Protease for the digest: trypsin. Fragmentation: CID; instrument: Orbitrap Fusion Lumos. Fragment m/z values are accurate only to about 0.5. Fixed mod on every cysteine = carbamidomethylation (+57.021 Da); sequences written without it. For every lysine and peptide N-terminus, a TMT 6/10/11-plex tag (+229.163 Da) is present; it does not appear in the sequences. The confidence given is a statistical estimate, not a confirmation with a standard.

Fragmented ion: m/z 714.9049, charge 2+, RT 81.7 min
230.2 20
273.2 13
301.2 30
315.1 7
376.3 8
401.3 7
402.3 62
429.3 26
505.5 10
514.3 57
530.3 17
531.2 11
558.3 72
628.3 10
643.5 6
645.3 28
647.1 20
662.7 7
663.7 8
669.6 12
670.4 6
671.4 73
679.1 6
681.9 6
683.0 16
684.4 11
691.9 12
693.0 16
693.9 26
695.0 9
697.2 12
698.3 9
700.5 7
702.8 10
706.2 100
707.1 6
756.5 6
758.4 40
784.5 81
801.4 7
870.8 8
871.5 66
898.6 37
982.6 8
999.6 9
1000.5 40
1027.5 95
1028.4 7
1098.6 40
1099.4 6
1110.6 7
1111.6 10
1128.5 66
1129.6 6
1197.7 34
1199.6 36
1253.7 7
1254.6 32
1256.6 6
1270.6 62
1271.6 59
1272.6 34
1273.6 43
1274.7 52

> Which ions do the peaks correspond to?
prec-H2O^2+ at 706.2 | b7 at 1027.5 | b5 at 784.5 | b4 at 671.4 | b3 at 558.3 | y10 at 1128.5 | y8 at 871.5 | y4 at 402.3 | y7 at 758.4 | b8 at 1098.6 | y9 at 1000.5 | b6 at 898.6 | b9 at 1197.7 | b10 at 1254.6 | b1 at 301.2 | y6 at 645.3 | b2 at 429.3 | a3 at 530.3 | a1 at 273.2 | y5 at 531.2 | y10-NH3 at 1111.6 | y6-NH3 at 628.3 | a7 at 999.6 | y9-H2O at 982.6 | a2 at 401.3 | b7 isotope at 1028.4 | y10-H2O at 1110.6 | y10 isotope at 1129.6 | b8 isotope at 1099.4 | a4 at 643.5 | a5 at 756.5

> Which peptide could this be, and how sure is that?
AQELLNEAVGR
Confidence in the match: 99%